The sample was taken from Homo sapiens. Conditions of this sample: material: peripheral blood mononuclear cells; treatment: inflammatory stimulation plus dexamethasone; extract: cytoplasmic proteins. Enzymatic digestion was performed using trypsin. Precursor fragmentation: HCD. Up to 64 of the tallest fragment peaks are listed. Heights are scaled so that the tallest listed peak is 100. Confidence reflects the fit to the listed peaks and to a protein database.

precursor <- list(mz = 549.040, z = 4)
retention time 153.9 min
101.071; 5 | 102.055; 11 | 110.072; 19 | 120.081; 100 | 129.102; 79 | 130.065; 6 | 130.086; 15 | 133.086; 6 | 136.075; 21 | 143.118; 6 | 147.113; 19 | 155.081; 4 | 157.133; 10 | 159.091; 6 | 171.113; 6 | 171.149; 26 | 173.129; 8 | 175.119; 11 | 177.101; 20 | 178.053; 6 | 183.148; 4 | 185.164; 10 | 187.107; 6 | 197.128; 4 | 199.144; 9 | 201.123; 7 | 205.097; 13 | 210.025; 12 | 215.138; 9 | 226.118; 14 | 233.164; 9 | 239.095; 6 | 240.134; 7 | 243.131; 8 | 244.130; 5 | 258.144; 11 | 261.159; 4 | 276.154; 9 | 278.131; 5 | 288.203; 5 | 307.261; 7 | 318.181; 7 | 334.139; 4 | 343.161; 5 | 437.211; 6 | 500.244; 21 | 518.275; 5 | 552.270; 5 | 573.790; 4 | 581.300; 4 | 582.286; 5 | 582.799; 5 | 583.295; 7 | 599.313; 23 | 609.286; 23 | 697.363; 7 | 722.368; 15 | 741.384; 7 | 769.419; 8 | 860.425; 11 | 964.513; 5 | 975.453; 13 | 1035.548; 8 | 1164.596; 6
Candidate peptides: {"KQQDVLGFLEANKIGFEEK": 0.90}
Species: Homo sapiens
Order taken from the database: K1-D4, F8-L9, N12-K13, F16-E17
Peak annotations: 120.081 -> b2-H2O++ | 129.102 -> y1-H2O | 599.313 -> b5 | 609.286 -> y5 | 500.244 -> b4 | 177.101 -> int GF-CO | 147.113 -> y1 | 722.368 -> y6 | 130.086 -> y1-NH3 | 205.097 -> int GF | 258.144 -> y2-H2O | 102.055 -> Imm-E | 233.164 -> int FL-CO | 276.154 -> y2 | 769.419 -> b7 | 1035.548 -> y9 | 318.181 -> int LGF | 583.295 -> y10++ isotope | 240.134 -> b2-NH3 | 741.384 -> y13++ | 1164.596 -> y10 | 143.118 -> int LG-CO | 171.113 -> int LG | 964.513 -> y8 | 343.161 -> int QDV | 518.275 -> y9++ | 101.071 -> Imm-Q | 582.286 -> b5-NH3 | 582.799 -> y10++ | 552.270 -> y4 | 573.790 -> y10-H2O++ | 261.159 -> int FL | 334.139 -> int GFE | 581.300 -> b5-H2O